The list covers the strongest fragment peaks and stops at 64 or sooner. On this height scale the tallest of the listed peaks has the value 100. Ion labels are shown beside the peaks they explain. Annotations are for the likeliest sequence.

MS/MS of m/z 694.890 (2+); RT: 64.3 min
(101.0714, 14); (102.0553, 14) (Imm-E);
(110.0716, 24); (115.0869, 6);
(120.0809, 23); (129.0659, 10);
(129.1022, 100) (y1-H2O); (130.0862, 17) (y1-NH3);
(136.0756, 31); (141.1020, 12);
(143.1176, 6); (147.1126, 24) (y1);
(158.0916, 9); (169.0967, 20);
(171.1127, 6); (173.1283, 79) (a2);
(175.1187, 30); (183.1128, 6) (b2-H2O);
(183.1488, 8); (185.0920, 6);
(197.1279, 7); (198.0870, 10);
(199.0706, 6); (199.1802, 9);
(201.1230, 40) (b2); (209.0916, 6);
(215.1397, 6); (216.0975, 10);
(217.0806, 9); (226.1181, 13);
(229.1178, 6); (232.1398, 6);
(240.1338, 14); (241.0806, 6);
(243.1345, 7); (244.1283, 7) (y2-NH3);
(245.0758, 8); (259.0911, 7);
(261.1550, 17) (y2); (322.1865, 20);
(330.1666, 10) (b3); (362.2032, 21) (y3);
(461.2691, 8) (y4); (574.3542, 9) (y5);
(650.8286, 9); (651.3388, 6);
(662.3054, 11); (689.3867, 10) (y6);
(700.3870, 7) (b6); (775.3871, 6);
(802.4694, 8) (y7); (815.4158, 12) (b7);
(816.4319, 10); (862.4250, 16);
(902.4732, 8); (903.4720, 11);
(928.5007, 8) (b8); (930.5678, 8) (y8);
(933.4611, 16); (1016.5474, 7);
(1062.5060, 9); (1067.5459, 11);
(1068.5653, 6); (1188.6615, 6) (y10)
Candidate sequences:
#1 SLEEKLDLVTNK (probable)
Formula: C60H105N15O22 | Calculated mass: 1387.7559 Da | Intensity explained: 46% | Bond coverage: 10 of 11 | Protein: Protein BANP (BANP, Q8N9N5) | Location: 76-87 | Protein's organism: Homo sapiens | Observed mass: 1387.765 Da | Residues the ladder does not order: S1-L2

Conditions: The analysed material came from Homo sapiens. Experimental condition: material: peripheral blood mononuclear cells; treatment: inflammatory stimulation; extract: nuclear proteins; method: Q Exactive LC-MS/MS. Digested with trypsin. MS2 fragmentation method: HCD.